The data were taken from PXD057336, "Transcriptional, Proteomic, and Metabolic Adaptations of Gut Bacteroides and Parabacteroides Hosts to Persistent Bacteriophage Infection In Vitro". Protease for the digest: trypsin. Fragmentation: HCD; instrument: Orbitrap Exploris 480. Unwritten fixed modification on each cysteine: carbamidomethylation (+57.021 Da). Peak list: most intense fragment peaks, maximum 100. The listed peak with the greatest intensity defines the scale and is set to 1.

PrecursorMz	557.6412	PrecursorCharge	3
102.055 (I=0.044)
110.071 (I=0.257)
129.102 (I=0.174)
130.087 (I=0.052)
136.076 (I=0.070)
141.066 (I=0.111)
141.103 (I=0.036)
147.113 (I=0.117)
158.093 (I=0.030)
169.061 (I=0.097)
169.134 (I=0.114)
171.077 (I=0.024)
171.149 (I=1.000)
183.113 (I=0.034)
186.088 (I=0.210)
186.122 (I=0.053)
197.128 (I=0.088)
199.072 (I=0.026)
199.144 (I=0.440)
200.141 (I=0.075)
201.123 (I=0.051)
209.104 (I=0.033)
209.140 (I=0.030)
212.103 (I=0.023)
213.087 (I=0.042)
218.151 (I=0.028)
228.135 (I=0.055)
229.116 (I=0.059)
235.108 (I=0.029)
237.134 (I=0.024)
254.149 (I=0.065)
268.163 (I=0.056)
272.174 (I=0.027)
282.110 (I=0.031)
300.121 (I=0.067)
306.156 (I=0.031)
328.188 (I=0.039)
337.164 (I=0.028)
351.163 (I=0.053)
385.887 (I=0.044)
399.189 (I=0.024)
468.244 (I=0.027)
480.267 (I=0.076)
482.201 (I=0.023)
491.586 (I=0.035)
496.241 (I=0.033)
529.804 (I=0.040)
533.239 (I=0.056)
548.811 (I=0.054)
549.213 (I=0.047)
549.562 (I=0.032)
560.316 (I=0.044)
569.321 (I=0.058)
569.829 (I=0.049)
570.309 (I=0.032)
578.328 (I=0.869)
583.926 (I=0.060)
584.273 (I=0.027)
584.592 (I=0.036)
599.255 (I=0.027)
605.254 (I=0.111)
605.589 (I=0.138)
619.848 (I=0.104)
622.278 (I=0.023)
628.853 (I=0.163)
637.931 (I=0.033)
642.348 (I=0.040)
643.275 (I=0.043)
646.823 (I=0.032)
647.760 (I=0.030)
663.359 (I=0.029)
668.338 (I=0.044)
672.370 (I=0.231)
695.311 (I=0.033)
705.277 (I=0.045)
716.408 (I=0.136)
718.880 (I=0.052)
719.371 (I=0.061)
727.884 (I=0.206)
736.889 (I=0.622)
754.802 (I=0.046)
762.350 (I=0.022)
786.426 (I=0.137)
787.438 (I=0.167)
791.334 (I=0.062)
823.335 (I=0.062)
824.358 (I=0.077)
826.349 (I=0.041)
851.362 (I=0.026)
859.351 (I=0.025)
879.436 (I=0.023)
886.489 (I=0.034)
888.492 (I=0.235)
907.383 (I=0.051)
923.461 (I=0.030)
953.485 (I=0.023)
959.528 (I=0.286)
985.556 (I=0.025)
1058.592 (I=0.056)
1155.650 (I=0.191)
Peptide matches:
- VVESTPVATAGVRQEK | 99%
Precursor error: +1.1 ppm
Explained intensity: 62%
Assignments: Imm-E at 102.055; y1-H2O at 129.102; y1-NH3 at 130.087; y1 at 147.113; PV-CO internal at 169.134; a2 at 171.149; PV internal at 197.128; b2 at 199.144; AGV internal at 228.135; b3 at 328.188; y9++ at 480.267; y10++ at 529.804; y4 at 560.316; y11-H2O++ at 569.321; y11++ at 578.328; y12-H2O++ at 619.848; y12++ at 628.853; y13-H2O++ at 663.359; y13++ at 672.370; y6 at 716.408; y14-H2O++ at 727.884; y14++ at 736.889; y15++ at 786.426; y7 at 787.438; y8 at 888.492; y9 at 959.528; y10 at 1058.592; y11 at 1155.650